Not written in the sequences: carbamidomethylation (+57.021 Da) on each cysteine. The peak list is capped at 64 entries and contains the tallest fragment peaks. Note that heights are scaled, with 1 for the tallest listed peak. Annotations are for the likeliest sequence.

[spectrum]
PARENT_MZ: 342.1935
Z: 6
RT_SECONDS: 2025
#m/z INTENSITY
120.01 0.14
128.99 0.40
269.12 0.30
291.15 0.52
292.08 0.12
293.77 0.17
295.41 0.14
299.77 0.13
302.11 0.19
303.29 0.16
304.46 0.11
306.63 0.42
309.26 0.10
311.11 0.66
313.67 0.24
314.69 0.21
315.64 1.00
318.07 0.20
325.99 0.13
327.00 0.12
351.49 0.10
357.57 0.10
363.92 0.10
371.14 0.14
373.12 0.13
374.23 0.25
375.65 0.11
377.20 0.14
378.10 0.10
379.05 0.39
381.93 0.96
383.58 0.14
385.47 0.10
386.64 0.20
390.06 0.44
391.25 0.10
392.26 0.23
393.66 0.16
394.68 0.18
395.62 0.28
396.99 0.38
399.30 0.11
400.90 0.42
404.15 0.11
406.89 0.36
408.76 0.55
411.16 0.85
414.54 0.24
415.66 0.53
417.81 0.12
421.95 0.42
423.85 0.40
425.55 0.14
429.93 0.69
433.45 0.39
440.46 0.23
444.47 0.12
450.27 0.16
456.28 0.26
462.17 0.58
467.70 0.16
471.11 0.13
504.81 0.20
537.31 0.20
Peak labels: {"291.15": "y3 +KSG", "390.06": "y4 +V", "537.31": "y5 +F", "120.01": "immonium F", "391.25": "y4 M+1"}
Possible identities:
1) DRRSGKKIEESPKFVKSG, 0.99
PTMs: none; Calculated mass: 2047.1174 Da; Intensity explained: 8%; Cleavages seen: 3 of 17; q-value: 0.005; Residues whose order the peaks leave open: D1-K13, K16-G18

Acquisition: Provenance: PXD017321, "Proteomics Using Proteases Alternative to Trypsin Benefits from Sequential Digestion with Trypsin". Sample species: Schizosaccharomyces pombe OY26. Sample conditions: strain: oy26; material: whole cell lysate; extract: in-gel digest with AspN. The peptides result from digestion with Asp-N. Instrument = LTQ Orbitrap Elite; fragmentation = CID. Low-resolution MS/MS; allow 0.5 m/z on fragment masses.